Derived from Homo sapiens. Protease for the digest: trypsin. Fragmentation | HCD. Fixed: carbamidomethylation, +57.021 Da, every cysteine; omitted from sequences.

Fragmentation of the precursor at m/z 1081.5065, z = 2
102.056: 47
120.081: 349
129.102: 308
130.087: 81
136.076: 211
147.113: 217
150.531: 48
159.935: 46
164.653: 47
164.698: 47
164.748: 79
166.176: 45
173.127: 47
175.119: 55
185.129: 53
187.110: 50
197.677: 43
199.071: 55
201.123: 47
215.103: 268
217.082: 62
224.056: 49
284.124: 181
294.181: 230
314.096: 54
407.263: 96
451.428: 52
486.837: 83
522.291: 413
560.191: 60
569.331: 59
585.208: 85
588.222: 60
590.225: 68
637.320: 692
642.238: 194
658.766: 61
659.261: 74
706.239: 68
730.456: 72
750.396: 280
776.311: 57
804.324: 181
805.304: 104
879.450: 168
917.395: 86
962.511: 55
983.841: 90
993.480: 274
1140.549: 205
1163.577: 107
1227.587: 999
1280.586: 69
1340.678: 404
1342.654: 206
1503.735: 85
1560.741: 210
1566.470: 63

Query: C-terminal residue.
K, lysine.

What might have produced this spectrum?
VDTDGNGYISFNELN[Deamidated]DLFK
Assignment confidence: 99%
Runners-up: none

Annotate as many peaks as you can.
102.056 -> immonium E | 120.081 -> immonium F | 129.102 -> y1-H2O | 130.087 -> y1-NH3 | 136.076 -> immonium Y | 147.113 -> y1 | 173.127 -> internal-IS-CO | 187.110 -> a2 | 199.071 -> internal-DT-H2O | 201.123 -> internal-IS | 215.103 -> b2 | 217.082 -> internal-DT | 294.181 -> y2 | 407.263 -> y3 | 522.291 -> y4 | 585.208 -> b6-NH3 | 637.320 -> y5 | 642.238 -> b7-NH3 | 659.261 -> b7 | 750.396 -> y6 | 804.324 -> b8-H2O | 805.304 -> b8-NH3 | 879.450 -> y7 | 917.395 -> b9-H2O | 993.480 -> y8 | 1140.549 -> y9 | 1227.587 -> y10 | 1340.678 -> y11 | 1503.735 -> y12 | 1560.741 -> y13